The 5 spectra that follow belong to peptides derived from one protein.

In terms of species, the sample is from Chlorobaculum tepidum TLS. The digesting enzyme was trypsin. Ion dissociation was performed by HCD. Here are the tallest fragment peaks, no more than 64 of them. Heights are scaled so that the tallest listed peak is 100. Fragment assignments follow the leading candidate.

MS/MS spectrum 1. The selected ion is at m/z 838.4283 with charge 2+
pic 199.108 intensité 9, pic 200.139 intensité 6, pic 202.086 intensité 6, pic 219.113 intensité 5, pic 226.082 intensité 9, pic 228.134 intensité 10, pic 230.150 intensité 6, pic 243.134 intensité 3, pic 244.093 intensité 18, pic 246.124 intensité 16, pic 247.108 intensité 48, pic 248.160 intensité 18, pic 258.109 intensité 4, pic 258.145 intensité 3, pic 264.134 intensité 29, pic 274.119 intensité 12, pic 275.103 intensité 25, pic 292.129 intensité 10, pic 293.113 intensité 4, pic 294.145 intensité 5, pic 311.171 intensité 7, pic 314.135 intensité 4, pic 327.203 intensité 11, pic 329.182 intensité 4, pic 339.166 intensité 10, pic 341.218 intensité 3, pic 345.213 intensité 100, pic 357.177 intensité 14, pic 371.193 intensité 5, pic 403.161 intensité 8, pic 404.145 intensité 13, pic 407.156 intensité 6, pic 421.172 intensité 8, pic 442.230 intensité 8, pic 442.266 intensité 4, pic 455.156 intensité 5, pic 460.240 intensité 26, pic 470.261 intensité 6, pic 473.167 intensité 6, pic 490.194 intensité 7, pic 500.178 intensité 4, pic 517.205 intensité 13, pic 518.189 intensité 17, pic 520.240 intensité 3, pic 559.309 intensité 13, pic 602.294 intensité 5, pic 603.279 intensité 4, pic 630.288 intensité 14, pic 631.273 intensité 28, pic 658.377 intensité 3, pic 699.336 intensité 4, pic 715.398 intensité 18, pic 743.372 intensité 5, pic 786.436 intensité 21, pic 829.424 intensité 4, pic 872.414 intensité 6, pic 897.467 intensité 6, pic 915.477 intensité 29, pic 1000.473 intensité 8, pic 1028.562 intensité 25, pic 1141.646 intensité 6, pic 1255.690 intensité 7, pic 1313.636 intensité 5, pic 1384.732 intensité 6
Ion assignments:
199.11	int(PT)
200.14	int(NL-CO)
226.08	int(EN-H2O)
228.13	int(NL)
230.15	y2-H2O
243.13	int(IE)
244.09	int(EN)
248.16	y2
258.11	int(EAG)
264.13	a2
274.12	b2-H2O
275.10	b2-NH3
292.13	b2
293.11	int(YE)
314.14	int(DPT)
327.20	y3-H2O
339.17	int(ENL-H2O)
341.22	int(NLI)
345.21	y3
357.18	int(ENL)
371.19	int(IEAG)
403.16	b3-H2O
404.15	b3-NH3
407.16	int(YEN)
421.17	b3
442.23	y4-H2O
460.24	y4
470.26	int(ENLI)
517.21	b4-H2O
518.19	b4-NH3
520.24	int(YENL)
559.31	y5
630.29	b5-H2O
631.27	b5-NH3
658.38	y6
715.40	y7
743.37	b6-H2O
786.44	y8
829.42	prec-H2O++
872.41	b7-H2O
897.47	y9-H2O
915.48	y9
1000.47	b9-H2O
1028.56	y10
1141.65	y11
1255.69	y12
1313.64	b12-H2O
1384.73	y13
What it could be: {"QYENLIEAGVVDPTK": "99%"}

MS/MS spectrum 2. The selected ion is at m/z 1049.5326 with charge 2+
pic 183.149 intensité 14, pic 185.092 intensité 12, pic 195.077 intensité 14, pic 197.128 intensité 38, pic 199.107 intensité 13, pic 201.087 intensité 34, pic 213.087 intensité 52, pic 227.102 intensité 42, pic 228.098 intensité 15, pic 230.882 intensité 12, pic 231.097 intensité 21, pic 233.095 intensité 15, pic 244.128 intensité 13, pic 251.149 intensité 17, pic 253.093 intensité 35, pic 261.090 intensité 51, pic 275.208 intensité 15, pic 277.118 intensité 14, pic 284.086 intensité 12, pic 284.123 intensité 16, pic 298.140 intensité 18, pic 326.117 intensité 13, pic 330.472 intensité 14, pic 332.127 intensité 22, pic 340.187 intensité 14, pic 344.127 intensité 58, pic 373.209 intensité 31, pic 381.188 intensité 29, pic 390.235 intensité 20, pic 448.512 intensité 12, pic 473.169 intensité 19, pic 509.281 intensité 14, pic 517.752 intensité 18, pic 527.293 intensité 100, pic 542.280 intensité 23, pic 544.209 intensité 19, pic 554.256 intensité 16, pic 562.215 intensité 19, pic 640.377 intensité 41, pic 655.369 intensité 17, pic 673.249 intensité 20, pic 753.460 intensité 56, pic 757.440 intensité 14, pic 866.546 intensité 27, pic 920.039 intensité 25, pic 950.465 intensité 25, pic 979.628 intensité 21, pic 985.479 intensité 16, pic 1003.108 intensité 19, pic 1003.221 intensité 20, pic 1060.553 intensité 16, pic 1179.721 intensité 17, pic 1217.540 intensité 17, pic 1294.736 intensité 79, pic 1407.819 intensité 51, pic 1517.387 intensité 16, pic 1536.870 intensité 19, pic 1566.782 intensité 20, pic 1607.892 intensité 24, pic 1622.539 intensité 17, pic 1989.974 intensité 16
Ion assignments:
201.09	int(EA)
213.09	b2-H2O
231.10	b2
233.10	int(TM)
244.13	int(DK)
251.15	int(IH)
253.09	int(HD)
261.09	int(ME)
275.21	y2
332.13	int(MEA)
344.13	b3-H2O
373.21	y3-NH3
381.19	int(HDK)
390.24	y3
473.17	b4-H2O
509.28	y4-H2O
527.29	y4
544.21	b5-H2O
562.22	b5
640.38	y5
673.25	b6-H2O
753.46	y6
866.55	y7
979.63	y8
1294.74	y11
1407.82	y12
1536.87	y13
1607.89	y14
What it could be: {"ETMEAELDEALILIHDKK": "90%"}

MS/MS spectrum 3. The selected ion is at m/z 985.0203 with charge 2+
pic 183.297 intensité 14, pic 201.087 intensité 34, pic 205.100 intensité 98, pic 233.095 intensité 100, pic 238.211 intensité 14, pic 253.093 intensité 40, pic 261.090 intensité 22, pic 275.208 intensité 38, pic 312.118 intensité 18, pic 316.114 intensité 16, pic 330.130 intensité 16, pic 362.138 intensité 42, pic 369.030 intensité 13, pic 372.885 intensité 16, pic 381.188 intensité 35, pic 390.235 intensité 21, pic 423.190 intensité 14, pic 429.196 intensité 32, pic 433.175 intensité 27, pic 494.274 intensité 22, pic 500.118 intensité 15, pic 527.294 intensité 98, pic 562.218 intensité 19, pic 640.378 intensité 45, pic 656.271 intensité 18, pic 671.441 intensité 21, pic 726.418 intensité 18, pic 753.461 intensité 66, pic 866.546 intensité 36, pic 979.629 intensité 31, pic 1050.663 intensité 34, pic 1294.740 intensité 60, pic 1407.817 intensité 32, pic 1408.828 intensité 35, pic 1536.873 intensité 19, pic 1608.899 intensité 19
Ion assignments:
201.09	int(EA)
205.10	a2
233.10	b2
253.09	int(HD)
261.09	int(ME)
275.21	y2
312.12	int(EAE-H2O)
316.11	int(DEA)
330.13	int(EAE)
362.14	b3
381.19	int(HDK)
390.24	y3
429.20	int(AELD)
433.18	b4
494.27	int(IHDK)
527.29	y4
562.22	b5
640.38	y5
753.46	y6
866.55	y7
979.63	y8
1050.66	y9
1294.74	y11
1407.82	y12
1408.83	y12 iso1
1536.87	y13
What it could be: {"TMEAELDEALILIHDKK": "99%"}

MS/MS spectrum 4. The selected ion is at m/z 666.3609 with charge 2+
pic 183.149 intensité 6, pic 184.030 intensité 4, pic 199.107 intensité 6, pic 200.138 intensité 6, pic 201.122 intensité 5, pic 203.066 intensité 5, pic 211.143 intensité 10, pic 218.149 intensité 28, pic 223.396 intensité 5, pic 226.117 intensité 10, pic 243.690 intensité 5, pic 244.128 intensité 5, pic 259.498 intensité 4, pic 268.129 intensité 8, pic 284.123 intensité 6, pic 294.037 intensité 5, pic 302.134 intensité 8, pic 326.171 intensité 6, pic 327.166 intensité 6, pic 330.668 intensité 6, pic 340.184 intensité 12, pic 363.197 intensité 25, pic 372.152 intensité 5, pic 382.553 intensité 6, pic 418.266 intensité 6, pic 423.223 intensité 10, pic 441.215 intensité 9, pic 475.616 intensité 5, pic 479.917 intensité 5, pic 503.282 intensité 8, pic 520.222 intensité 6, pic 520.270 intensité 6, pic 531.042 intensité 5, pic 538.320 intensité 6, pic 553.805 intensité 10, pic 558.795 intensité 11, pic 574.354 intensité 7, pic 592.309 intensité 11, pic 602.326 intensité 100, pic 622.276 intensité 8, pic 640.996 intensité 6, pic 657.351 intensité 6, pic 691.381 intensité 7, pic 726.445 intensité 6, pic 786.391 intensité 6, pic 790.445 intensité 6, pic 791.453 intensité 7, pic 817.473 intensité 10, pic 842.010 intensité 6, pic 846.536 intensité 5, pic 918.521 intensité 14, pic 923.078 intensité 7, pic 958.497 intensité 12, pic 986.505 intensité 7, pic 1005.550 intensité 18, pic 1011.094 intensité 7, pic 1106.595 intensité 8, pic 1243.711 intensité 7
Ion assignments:
199.11	int(PT)
200.14	y2-H2O
201.12	y2-NH3
218.15	y2
226.12	b3
244.13	int(KD)
327.17	b4
418.27	y4
503.28	y10++
553.81	y11++
574.35	y6
602.33	y12++
657.35	prec-H2O++
817.47	y8
918.52	y9
1005.55	y10
1106.60	y11
What it could be: {"GAPTSTKDGVTVAK": "99%"}

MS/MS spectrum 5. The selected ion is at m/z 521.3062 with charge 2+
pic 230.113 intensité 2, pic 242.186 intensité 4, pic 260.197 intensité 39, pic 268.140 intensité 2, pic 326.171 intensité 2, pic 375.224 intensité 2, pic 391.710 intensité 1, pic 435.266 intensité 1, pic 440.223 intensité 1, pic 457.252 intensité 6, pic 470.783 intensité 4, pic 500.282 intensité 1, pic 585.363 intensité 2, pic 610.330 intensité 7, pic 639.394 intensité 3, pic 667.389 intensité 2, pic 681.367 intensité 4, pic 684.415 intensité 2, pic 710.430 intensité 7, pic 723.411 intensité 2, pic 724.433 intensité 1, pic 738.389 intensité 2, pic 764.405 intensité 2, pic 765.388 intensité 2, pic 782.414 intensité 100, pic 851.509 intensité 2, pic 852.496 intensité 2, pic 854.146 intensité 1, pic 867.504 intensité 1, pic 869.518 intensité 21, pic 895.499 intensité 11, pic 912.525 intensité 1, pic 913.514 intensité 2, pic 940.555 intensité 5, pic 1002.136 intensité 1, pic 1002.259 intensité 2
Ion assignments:
230.11	b3
242.19	y2-H2O
260.20	y2
326.17	int(PID)
375.22	y3
391.71	b8++
435.27	y8++
440.22	b5-NH3
457.25	b5
470.78	y9++
585.36	y5
639.39	a7
667.39	b7
724.43	y6-NH3
764.41	b8-H2O
765.39	b8-NH3
782.41	b8
851.51	y8-H2O
852.50	y8-NH3
867.50	a9
869.52	y8
895.50	b9
940.56	y9
What it could be: {"TAGARPIDLK": "99%"}

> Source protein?
Chaperonin GroEL (groEL, Q8KF02).

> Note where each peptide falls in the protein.
GAPTSTKDGVTVAK (45-58), TAGARPIDLK (108-117), ETMEAELDEALILIHDKK (209-226), TMEAELDEALILIHDKK (210-226), QYENLIEAGVVDPTK (485-499).

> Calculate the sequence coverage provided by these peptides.
The coverage comes to 57 of 545 residues, or 10%.